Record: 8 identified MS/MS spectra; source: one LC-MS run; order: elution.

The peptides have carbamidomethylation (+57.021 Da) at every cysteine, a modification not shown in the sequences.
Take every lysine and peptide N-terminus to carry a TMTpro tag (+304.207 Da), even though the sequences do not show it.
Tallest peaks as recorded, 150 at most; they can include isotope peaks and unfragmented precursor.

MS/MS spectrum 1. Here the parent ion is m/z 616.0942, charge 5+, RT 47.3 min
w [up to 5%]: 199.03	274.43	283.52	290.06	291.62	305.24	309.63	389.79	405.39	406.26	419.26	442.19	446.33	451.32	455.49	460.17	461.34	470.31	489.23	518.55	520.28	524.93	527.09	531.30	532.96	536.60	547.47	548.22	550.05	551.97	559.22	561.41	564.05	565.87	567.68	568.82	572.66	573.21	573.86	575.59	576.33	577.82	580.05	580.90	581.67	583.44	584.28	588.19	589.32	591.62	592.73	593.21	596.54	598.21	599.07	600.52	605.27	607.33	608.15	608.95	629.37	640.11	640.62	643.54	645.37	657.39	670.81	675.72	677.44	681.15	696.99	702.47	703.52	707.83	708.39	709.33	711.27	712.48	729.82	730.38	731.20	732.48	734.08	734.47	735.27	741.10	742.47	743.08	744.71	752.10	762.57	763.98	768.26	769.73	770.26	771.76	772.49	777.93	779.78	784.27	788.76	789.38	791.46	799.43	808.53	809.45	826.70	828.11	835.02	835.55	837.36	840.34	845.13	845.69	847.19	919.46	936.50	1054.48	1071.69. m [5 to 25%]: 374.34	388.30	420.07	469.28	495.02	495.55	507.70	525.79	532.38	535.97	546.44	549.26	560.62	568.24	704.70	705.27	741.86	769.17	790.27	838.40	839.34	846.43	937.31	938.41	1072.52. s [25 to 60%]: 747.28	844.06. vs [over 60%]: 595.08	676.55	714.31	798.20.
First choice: DECEVLKGEEEDHVDHDQER
P(correct): 0.99
Annotated peaks:
m/z 704.70: y11++
m/z 769.17: y12++
m/z 798.20: y13++
m/z 676.55: y14+++
m/z 714.31: y15+++
m/z 747.28: y16+++
m/z 790.27: y17+++
m/z 420.07: b1
m/z 549.26: b2
m/z 709.33: b3
m/z 838.40: b4
m/z 937.31: b5
m/z 469.28: b5++
m/z 844.06: b16+++
m/z 839.34: b4 iso1
m/z 938.41: b5 iso1

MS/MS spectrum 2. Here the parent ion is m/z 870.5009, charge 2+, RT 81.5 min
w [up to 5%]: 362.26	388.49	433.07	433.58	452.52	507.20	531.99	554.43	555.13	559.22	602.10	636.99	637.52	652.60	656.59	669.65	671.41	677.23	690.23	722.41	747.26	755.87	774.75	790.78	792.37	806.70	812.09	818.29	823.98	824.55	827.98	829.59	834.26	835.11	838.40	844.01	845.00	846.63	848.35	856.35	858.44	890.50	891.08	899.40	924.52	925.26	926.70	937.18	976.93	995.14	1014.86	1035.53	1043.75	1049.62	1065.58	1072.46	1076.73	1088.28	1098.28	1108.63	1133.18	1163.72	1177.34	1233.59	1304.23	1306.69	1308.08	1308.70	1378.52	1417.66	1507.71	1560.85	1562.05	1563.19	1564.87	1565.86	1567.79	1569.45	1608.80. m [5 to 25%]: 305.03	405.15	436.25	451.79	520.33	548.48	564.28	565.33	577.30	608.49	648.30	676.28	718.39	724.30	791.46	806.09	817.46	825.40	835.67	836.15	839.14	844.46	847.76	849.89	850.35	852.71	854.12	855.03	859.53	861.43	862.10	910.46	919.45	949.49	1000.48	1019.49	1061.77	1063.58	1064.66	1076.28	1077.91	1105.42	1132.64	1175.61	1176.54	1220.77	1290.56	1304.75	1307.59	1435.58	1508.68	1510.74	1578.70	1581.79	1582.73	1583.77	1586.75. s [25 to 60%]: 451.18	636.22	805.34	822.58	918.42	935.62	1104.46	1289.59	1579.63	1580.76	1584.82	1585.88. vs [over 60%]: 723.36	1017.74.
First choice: GASGVELWANK
P(correct): 0.99
Annotated peaks:
m/z 451.18: y1
m/z 565.33: y2
m/z 636.22: y3
m/z 822.58: y4
m/z 935.62: y5
m/z 1064.66: y6
m/z 1163.72: y7
m/z 1220.77: y8
m/z 1307.59: y9
m/z 362.26: b1
m/z 520.33: b3
m/z 577.30: b4
m/z 676.28: b5
m/z 805.34: b6
m/z 918.42: b7
m/z 1104.46: b8
m/z 1175.61: b9
m/z 1289.59: b10
m/z 559.22: b4-H2O
m/z 405.15: a2
m/z 861.43: prec-H2O++
m/z 677.23: b5 iso1
m/z 919.45: b7 iso1
m/z 1065.58: y6 iso1
m/z 1105.42: b8 iso1
m/z 1176.54: b9 iso1
m/z 1290.56: b10 iso1

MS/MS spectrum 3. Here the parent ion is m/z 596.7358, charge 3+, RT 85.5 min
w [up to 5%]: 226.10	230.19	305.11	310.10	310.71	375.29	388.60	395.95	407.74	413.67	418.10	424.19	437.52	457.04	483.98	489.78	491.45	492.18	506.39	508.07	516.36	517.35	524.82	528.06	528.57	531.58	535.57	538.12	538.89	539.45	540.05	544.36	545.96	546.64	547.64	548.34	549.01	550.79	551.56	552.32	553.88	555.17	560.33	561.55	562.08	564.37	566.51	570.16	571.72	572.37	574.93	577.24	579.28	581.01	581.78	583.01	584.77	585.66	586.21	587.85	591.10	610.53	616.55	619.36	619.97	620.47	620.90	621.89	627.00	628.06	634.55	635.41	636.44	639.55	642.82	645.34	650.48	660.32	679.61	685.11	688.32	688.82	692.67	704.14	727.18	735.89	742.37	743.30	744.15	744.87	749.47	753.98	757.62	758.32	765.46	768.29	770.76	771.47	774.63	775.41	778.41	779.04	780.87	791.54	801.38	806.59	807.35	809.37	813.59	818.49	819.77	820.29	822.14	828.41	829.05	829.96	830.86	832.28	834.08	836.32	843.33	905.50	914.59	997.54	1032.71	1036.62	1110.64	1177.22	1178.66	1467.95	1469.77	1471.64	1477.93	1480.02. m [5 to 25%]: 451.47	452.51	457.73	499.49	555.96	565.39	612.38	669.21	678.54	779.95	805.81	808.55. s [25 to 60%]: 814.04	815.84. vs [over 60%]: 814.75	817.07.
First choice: FLLINKK
P(correct): 0.90
Annotated peaks:
m/z 451.47: y1
m/z 499.49: y3++
m/z 555.96: y4++
m/z 612.38: y5++
m/z 669.21: y6++
m/z 565.39: b2
m/z 678.54: b3
m/z 791.54: b4
m/z 905.50: b5
m/z 566.51: b2 iso1
m/z 679.61: b3 iso1

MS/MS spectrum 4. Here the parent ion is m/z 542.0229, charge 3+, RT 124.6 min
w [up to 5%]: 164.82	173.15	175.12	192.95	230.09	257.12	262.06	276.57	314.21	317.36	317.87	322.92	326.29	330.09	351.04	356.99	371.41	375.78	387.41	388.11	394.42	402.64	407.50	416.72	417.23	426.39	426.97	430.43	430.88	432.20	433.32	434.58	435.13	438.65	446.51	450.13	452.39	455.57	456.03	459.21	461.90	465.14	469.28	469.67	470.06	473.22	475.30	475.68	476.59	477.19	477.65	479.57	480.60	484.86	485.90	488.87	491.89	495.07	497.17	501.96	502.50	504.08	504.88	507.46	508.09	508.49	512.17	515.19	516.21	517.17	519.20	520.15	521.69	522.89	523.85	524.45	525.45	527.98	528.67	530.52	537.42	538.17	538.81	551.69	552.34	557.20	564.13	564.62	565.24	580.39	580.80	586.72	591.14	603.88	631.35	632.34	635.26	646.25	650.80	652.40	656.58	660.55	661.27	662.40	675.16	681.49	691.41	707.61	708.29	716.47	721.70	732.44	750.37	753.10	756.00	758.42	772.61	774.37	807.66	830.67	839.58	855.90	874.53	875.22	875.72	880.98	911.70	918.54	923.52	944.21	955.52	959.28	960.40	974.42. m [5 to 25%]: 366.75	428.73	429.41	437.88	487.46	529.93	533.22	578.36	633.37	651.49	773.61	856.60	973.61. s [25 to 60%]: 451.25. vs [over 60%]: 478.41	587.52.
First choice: LEILTVLSK
P(correct): 0.99
Annotated peaks:
m/z 451.25: y1
m/z 538.17: y2
m/z 651.49: y3
m/z 750.37: y4
m/z 773.61: b4
m/z 387.41: b4++
m/z 874.53: b5
m/z 437.88: b5++
m/z 973.61: b6
m/z 487.46: b6++
m/z 587.52: b8++
m/z 633.37: y3-H2O
m/z 366.75: y4-H2O++
m/z 856.60: b5-H2O
m/z 428.73: b5-H2O++
m/z 478.41: b6-H2O++
m/z 578.36: b8-H2O++
m/z 452.39: y1 iso1
m/z 652.40: y3 iso1
m/z 974.42: b6 iso1

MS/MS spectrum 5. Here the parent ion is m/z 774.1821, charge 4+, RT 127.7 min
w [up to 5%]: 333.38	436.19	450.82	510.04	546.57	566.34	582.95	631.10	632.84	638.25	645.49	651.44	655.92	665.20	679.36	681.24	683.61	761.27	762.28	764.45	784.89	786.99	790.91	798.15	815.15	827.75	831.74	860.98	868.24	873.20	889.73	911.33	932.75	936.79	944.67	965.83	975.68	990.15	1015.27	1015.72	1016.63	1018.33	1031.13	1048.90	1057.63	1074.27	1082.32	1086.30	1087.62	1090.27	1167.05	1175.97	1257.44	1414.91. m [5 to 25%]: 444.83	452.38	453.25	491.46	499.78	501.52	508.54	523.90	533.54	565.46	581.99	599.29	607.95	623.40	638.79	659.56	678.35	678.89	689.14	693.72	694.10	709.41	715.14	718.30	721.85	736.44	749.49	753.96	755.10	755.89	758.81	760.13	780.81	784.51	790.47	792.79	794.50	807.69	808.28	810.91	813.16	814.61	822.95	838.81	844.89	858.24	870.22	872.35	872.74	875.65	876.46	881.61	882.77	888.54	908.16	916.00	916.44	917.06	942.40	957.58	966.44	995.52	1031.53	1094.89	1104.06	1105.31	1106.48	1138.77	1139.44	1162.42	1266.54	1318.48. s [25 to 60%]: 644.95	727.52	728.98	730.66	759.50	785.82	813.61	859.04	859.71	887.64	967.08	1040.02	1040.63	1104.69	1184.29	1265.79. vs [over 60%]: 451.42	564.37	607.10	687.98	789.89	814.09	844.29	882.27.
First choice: FNVDKPFIFNTFQCYLK
P(correct): 0.99
Annotated peaks:
m/z 451.42: y1
m/z 564.37: y2
m/z 727.52: y3
m/z 887.64: y4
m/z 1015.72: y5
m/z 508.54: y5++
m/z 581.99: y6++
m/z 607.10: b5++
m/z 728.98: b7++
m/z 785.82: b8++
m/z 859.04: b9++
m/z 916.00: b10++
m/z 1040.02: b12++
m/z 1104.06: b13++
m/z 1184.29: b14++
m/z 1265.79: b15++
m/z 565.46: y2 iso1
m/z 888.54: y4 iso1

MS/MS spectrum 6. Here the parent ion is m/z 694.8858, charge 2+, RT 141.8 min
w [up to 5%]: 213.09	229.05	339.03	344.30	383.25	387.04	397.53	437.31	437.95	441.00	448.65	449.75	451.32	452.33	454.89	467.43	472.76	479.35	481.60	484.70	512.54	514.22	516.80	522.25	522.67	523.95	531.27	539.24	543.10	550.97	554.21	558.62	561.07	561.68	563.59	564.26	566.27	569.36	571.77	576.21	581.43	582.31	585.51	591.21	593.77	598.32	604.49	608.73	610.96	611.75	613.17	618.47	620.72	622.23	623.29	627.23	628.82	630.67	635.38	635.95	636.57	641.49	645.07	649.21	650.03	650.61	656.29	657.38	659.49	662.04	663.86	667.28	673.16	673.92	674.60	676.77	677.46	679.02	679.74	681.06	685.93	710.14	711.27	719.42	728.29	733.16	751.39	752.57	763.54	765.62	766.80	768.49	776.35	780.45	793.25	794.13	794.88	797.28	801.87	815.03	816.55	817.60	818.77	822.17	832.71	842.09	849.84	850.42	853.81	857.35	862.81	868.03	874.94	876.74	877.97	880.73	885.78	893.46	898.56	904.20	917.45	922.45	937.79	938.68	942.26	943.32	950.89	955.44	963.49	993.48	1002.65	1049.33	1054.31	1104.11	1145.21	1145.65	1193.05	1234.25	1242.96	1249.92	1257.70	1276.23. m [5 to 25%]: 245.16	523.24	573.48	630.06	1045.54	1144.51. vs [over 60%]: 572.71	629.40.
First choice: FSTEEFVLL
P(correct): 0.90
Annotated peaks:
m/z 245.16: y2
m/z 898.56: b5
m/z 1045.54: b6
m/z 1144.51: b7

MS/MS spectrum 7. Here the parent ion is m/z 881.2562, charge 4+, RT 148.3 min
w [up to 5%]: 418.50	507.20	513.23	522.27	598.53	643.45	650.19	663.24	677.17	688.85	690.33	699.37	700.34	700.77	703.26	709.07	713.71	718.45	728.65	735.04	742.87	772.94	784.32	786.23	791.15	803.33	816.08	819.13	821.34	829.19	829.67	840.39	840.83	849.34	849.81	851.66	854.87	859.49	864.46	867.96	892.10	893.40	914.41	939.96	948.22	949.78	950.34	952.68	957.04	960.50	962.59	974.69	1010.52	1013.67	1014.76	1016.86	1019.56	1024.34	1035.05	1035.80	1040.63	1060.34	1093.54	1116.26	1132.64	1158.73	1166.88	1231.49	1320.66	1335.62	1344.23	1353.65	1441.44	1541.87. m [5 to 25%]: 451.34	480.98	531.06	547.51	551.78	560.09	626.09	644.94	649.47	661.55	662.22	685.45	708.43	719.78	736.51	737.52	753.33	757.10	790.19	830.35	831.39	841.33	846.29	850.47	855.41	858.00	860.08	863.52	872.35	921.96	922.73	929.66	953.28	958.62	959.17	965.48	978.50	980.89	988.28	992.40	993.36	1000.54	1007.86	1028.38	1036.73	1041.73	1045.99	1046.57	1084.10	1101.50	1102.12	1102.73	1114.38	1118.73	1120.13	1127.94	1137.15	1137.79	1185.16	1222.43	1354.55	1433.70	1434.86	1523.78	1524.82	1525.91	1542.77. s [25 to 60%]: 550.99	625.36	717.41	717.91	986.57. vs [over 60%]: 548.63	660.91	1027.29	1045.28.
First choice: ILLSQTTGMAIPLQASSLDDISLLSTPK
P(correct): 0.99
Annotated peaks:
m/z 451.34: y1
m/z 548.63: y2
m/z 649.47: y3
m/z 736.51: y4
m/z 962.59: y6
m/z 1045.28: y17++
m/z 1102.12: y18++
m/z 1118.73: b8
m/z 560.09: b8++
m/z 625.36: b9++
m/z 660.91: b10++
m/z 717.41: b11++
m/z 921.96: b15++
m/z 737.52: y4 iso1

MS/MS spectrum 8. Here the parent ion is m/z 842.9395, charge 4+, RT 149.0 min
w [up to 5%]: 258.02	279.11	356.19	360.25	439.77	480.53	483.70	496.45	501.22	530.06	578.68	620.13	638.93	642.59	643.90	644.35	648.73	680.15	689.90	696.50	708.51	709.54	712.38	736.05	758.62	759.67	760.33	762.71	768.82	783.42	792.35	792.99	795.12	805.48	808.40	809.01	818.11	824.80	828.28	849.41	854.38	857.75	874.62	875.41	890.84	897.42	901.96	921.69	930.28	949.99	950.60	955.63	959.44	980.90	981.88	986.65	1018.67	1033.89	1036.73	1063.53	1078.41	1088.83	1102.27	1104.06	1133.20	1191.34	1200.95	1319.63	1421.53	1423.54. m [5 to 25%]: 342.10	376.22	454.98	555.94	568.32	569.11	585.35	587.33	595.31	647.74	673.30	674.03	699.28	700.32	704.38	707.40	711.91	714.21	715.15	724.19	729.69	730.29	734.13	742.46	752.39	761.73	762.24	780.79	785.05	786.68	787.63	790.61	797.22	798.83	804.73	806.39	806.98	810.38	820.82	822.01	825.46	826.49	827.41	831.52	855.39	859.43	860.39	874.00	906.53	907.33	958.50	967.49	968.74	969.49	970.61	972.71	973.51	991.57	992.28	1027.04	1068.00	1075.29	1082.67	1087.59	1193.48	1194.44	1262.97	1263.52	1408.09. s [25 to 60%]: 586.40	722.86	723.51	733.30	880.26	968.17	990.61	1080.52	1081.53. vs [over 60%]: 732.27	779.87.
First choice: APLPPPLPEEVIPQPDSSLEILPEDEDGA
P(correct): 0.90
Annotated peaks:
m/z 732.27: y7
m/z 958.50: y9
m/z 376.22: b1
m/z 586.40: b3
m/z 990.61: b7
m/z 714.21: y7-H2O
m/z 568.32: b3-H2O
m/z 859.43: b6-H2O
m/z 972.71: b7-H2O
m/z 587.33: b3 iso1
m/z 715.15: y7-H2O iso1
m/z 733.30: y7 iso1
m/z 860.39: b6-H2O iso1
m/z 959.44: y9 iso1
m/z 991.57: b7 iso1

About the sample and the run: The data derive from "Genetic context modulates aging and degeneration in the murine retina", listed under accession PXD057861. The sample was sourced from Mus musculus. Recorded for this sample: material: retina; mixed conditions: nine mouse strains at 4, 12 and 18 months, both sexes, plus pooled carrier channel. Digestion enzyme: trypsin. Acquisition: CID on Orbitrap Eclipse. MS2 resolution: low (0.5 m/z tolerance).